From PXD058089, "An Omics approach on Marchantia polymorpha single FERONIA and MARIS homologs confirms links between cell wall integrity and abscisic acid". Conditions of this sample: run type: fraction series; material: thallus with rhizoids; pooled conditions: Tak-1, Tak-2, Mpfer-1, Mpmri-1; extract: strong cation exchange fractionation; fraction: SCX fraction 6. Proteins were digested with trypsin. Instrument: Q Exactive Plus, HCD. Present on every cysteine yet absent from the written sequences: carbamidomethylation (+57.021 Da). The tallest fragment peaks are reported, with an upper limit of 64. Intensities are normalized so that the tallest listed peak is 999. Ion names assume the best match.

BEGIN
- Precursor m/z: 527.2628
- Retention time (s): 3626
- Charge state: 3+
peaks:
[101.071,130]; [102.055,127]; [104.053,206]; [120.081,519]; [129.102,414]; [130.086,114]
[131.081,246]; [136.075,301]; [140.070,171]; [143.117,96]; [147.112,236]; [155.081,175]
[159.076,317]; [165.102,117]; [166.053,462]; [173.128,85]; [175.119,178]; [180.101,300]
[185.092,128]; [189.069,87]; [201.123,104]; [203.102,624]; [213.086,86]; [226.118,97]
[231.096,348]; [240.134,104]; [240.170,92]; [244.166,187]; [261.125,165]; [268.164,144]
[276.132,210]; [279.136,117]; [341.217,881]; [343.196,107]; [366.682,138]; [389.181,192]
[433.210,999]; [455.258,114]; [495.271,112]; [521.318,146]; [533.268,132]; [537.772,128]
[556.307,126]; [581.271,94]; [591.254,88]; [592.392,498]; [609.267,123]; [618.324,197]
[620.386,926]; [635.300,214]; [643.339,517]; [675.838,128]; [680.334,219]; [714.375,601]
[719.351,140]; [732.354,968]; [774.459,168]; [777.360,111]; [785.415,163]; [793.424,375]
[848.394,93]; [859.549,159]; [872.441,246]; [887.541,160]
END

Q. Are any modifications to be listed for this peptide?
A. No, nothing to report.

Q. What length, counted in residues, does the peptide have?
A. Peptide length = 16 residues.

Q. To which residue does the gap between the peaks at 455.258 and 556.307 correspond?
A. Gap 101.049: threonine (T), residue mass 101.048.

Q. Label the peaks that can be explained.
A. y1 at 147.11; y2 at 244.17; y3 at 341.22; y4 at 455.26; y5 at 556.31; y6 at 643.34; y7 at 714.38; y8 at 785.42; y9 at 872.44; b2 at 189.07; b6 at 609.27; y1-18 at 129.10; y1-17 at 130.09; b6-18 at 591.25; b8-18 at 777.36; b9-18 at 848.39; a6 at 581.27; Imm-M at 104.05; Imm-Y at 136.08

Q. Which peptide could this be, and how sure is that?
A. MGSYLGVSAASTNPPK (secure)